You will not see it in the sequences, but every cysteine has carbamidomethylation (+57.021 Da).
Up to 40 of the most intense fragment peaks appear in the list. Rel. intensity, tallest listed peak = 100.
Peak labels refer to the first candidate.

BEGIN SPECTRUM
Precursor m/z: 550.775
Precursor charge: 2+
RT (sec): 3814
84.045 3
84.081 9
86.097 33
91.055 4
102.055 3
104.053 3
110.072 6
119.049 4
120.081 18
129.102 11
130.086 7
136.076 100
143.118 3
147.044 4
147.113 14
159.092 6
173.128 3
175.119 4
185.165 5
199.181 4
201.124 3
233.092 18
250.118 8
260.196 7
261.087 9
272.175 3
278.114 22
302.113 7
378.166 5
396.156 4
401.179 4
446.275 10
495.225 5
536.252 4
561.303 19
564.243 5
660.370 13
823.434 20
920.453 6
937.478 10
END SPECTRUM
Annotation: 136.076: imm. Y; 86.097: imm. L/I; 278.114: b(2); 823.434: y(6); 561.303: y(4); 147.113: y(1); 660.370: y(5); 129.102: y(1)-H2O; 937.478: y(7); 446.275: y(3); 261.087: b(2)-NH3; 84.081: imm. K-NH3; 250.118: a(2); 302.113: internal DW; 130.086: y(1)-NH3; 260.196: y(2); 159.092: imm. W; 920.453: y(7)-NH3; 378.166: internal YVD; 564.243: internal YVDW; 401.179: internal VDW
Rank 1: YNYVDWIK (99%)
Modified residues: none; Share of listed intensity explained: 76%; Bonds covered: 7 of 7

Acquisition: Biological source: Homo sapiens. The fragmentation method was HCD.